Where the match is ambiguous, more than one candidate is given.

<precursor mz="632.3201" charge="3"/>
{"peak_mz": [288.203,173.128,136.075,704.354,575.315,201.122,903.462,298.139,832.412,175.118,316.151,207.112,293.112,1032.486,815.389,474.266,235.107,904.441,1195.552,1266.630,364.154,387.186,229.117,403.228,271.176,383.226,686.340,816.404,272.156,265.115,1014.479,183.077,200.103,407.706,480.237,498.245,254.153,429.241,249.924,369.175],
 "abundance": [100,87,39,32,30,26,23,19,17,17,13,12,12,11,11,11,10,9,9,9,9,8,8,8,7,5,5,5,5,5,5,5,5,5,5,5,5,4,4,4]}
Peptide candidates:
1. SILDSIAYEAQETADLR | 0.98
Modifications: none | Precursor mass error: +3.4 ppm | Matched intensity: 84% | Bond coverage: 10 of 16 | Source protein: Uncharacterized protein (SP_1145, A0A0H2UQ82) | Location: 114-130 | Species: Streptococcus pneumoniae | Measured neutral mass: 1893.938 Da | Residues the ladder does not order: S1-I2, L3-A7, E9-A10
Fragment matches: 175.118 y1; 288.203 y2; 403.228 y3; 474.266 y4; 575.315 y5; 704.354 y6; 832.412 y7; 1032.486 y9; 1195.552 y10; 201.122 b2; 271.176 y2-NH3; 686.340 y6-H2O; 815.389 y7-NH3; 407.706 y7-H2O++; 1014.479 y9-H2O; 173.128 a2; 200.103 int(AQ); 207.112 int(AY-CO); 229.117 int(LD); 235.107 int(AY); 265.115 int(YE-CO); 293.112 int(YE); 298.139 int(LDS-H2O); 316.151 int(LDS); 387.186 int(DSIA); 136.075 immonium Y

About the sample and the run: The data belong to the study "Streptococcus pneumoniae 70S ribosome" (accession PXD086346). Species sampled: Streptococcus pneumoniae TIGR4. Sample details: strain: TIGR4; material: purified 70S ribosome; genotype: wild type; extract: in-gel trypsin digest, three gel slices. The sample was digested using trypsin. The data come from Q Exactive HF.